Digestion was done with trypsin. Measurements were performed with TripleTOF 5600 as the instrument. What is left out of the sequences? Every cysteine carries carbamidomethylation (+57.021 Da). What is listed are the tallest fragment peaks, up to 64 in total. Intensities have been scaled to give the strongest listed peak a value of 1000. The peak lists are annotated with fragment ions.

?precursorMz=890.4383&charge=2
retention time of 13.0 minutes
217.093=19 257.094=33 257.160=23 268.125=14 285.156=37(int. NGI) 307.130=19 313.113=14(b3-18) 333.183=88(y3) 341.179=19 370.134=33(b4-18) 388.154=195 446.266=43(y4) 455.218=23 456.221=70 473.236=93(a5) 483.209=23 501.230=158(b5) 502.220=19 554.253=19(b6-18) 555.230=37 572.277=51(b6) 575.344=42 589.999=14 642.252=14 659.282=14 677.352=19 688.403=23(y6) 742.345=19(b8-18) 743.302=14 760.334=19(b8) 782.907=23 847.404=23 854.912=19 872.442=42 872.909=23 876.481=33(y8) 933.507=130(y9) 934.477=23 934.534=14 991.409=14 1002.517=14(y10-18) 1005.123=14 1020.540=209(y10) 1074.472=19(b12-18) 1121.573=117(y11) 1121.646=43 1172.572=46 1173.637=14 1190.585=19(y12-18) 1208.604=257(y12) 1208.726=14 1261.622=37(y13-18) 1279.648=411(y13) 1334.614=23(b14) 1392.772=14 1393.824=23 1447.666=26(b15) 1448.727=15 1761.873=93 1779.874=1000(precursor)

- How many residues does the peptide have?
  18 amino acid residues.

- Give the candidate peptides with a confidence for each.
  DTNGIASTSGSTIELSAR [confident, 99%]

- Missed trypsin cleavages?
  There are none.